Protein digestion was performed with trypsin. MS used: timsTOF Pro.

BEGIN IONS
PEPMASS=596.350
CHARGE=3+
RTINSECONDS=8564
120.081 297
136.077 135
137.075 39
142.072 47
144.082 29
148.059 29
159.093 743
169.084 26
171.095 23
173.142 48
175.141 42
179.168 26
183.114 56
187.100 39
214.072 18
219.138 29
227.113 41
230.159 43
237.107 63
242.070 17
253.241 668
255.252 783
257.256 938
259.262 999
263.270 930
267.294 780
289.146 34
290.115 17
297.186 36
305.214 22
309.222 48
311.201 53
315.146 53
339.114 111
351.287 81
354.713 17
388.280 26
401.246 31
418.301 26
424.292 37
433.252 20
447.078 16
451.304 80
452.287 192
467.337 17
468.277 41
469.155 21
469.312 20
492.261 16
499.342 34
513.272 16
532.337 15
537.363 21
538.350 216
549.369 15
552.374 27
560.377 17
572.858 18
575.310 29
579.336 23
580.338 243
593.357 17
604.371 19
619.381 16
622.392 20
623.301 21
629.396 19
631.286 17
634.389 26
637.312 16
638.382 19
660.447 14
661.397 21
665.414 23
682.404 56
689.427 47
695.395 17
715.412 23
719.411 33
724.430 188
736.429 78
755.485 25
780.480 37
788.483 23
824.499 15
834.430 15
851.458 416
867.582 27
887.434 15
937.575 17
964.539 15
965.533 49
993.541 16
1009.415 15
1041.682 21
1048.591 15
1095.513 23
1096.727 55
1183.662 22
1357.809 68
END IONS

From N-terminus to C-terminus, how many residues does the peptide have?
A total of 10 residues.

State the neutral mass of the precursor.
Mass (neutral) 1786.028 Da, computed as (m/z − 1.00728) × 3.

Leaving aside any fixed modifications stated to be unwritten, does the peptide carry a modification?
Yes. Modification(s): a TMTpro tag on the N-terminus and a TMTpro tag on K10.

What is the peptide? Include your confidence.
* (tmtpro)-FQVGDLVWSK(tmtpro) (prob. 99%)

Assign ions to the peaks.
imm W (159.093) | b5 (851.458) | imm F (120.081) | b2 (580.338) | y2 (538.350) | y3 (724.430) | b4 (736.429) | tag ion (305.214) | b3-H2O (661.397) | b6 (964.539) | b5-NH3 (834.430)